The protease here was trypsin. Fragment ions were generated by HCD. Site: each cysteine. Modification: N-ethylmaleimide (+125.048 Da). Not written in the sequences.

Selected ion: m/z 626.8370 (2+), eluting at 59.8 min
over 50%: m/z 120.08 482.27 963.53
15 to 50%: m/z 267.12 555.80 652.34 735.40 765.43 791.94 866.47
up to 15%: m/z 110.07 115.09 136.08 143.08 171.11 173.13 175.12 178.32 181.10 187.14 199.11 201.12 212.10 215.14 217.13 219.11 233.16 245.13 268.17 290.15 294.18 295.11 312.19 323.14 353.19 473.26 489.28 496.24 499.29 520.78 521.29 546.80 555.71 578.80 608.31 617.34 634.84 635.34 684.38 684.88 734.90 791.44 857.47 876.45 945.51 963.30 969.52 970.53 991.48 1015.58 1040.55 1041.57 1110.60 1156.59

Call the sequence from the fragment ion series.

Precursor record: m/z 626.8370 | charge 2+ | neutral mass 1251.659 Da.

For the y series, read from the C-terminus and start from water plus a proton (19.018):
y1 175.12: +156.10 = R
y? 489.28: +314.16 = tentatively K + W, order unknown
y? 652.34: +163.06 = Y
y? 765.43: +113.09 = L/I
y? 866.47: +101.04 = T
y? 963.53: +97.06 = P
y? 1110.60: +147.07 = F
From: last y ion; to: whole peptide (MH+); difference: 142.07 = tentatively A + A

The b ions, taken from the N-terminus, build up from a proton (1.007):
b2 143.08: +142.07 = tentatively A + A
b3 290.15: +147.07 = F

The steps fix {142.07}FPTLY{314.16}R, where a mass stands for residues that they leave open. Any L could be I.

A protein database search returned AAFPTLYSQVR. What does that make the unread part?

142.07 Da is AA, whose residues add up to 142.074.
314.16 Da is SQV, whose residues add up to 314.159.
The whole peptide comes to 1251.661 Da, against 1251.659 measured.

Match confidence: near certain
Interpreted peaks:
115.09 → a2
120.08 → F immonium
136.08 → Y immonium
143.08 → b2
171.11 → int(PT-CO)
175.12 → y1
181.10 → int(PT-H2O)
187.14 → int(TL-CO)
199.11 → int(PT)
215.14 → int(TL)
217.13 → int(FP-CO)
219.11 → int(AF)
245.13 → int(FP)
290.15 → b3
294.18 → int(PTL-H2O)
312.19 → int(PTL)
473.26 → y8-H2O++
482.27 → y8++
489.28 → y4
546.80 → y9-H2O++
555.80 → y9++
652.34 → y5
765.43 → y6
866.47 → y7
945.51 → y8-H2O
963.53 → y8
1110.60 → y9